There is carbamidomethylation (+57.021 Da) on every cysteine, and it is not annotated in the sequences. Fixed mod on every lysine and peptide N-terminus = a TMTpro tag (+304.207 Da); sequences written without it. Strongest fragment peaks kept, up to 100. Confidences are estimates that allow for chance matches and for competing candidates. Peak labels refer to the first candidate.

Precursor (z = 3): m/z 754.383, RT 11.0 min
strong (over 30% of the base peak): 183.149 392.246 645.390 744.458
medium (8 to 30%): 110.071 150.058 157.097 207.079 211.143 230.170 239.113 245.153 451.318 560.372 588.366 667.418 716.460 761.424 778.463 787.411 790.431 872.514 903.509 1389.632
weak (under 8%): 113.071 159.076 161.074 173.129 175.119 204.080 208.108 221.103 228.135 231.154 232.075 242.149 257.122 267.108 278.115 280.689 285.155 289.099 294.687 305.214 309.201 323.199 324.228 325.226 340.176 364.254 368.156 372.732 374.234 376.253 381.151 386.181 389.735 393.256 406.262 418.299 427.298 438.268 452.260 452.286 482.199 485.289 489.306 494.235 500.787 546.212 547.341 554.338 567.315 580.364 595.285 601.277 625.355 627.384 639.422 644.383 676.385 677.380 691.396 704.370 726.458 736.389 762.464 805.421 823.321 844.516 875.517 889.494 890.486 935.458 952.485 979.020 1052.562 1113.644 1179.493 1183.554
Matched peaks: 150.058 -> y1 +M, 207.079 -> y2 +G, 278.115 -> y3 +A, 823.321 -> y7, 1179.493 -> y10 +LNE, 1389.632 -> y12 +PI, 935.458 -> y17 2+, 392.246 -> b1 +S, 489.306 -> b2 +P, 588.366 -> b3 +V, 645.390 -> b4 +G, 744.458 -> b5 +V, 872.514 -> b6 +Q, 627.384 -> b4-H2O, 364.254 -> a1, 560.372 -> a3, 716.460 -> a5, 844.516 -> a6, 157.097 -> int VG, 183.149 -> int PI-CO, 204.080 -> int CA-CO, 211.143 -> int PI, 221.103 -> int HT-H2O, 228.135 -> int VQ, 232.075 -> int CA, 239.113 -> int HT, 267.108 -> int EH, 285.155 -> int GVQ, 289.099 -> int CAG, 324.228 -> int PIL, 368.156 -> int EHT, 381.151 -> int NEH, 386.181 -> int HTF, 438.268 -> int VQPI, 452.286 -> int QPIL, 482.199 -> int NEHT, 494.235 -> int LNEH, 546.212 -> int HTFC, 567.315 -> int PILNE, 704.370 -> int PILNEH, 110.071 -> immonium H, 305.214 -> cleaved tag
What it could be: {"SPVGVQPILNEHTFCAGM": 0.99}
Mods: only the fixed ones; Formula: C93[13C]7H158N24[15N]2O29S2; Cleavages seen: 11 of 17; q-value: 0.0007; Species: Homo sapiens; Measured neutral mass: 2260.127 Da; Termini: one end was not made by the enzyme; Order taken from the database: P7-I8, L9-E11, H12-C15

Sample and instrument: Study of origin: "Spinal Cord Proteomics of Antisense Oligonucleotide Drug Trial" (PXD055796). The analysed material came from Homo sapiens. Sample conditions: run type: fraction series; material: spinal cord tissue; extract: high-pH reversed-phase peptide fraction; fraction: 87. Digest: trypsin. Spectra were recorded on Orbitrap Astral using HCD fragmentation.